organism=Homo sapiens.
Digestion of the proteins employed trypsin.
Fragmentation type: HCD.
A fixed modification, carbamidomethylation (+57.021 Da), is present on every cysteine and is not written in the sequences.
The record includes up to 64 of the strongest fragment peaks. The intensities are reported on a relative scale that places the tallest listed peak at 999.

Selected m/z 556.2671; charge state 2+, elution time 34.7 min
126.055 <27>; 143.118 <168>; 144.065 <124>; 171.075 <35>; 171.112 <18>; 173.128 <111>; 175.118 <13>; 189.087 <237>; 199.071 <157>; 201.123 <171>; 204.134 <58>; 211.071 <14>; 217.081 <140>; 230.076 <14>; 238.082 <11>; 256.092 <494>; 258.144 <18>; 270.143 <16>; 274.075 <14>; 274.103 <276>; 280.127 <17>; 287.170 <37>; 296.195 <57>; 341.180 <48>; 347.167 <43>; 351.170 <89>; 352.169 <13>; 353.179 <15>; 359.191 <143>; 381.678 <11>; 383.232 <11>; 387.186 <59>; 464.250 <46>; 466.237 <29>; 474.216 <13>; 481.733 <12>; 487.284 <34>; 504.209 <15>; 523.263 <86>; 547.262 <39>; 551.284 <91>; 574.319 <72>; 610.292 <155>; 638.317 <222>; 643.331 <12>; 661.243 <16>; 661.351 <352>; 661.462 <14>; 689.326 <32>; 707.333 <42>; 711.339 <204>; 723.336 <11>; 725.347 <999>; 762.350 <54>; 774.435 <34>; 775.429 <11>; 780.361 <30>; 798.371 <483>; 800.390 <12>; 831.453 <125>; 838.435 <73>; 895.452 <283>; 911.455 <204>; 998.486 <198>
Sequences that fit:
* DTGISSSLM(+15.99)GK (confidence 99%)
Chemical formula: C44H78N12O19S
Bond coverage: 8 of 10
Protein: Alpha-protein kinase 1 (ALPK1, Q96QP1)
Position in protein: 515-525
Organism: Homo sapiens
Order not shown by the fragments: D1-T2, G10-K11
Identified fragments: 143.118 [internal GI-CO] | 171.112 [internal GI] | 173.128 [internal IS-CO] | 189.087 [a2] | 199.071 [b2-H2O] | 201.123 [internal IS] | 204.134 [y2] | 217.081 [b2] | 256.092 [b3-H2O] | 258.144 [internal GIS] | 274.103 [b3] | 287.170 [y3-CH4SO] | 351.170 [y3] | 359.191 [a4] | 387.186 [b4] | 464.250 [y4] | 474.216 [b5] | 487.284 [y5-CH4SO] | 547.262 [prec-H2O²⁺] | 551.284 [y5] | 574.319 [y6-CH4SO] | 638.317 [y6] | 661.351 [y7-CH4SO] | 707.333 [y7-H2O] | 725.347 [y7] | 774.435 [y8-CH4SO] | 831.453 [y9-CH4SO] | 838.435 [y8] | 895.452 [y9]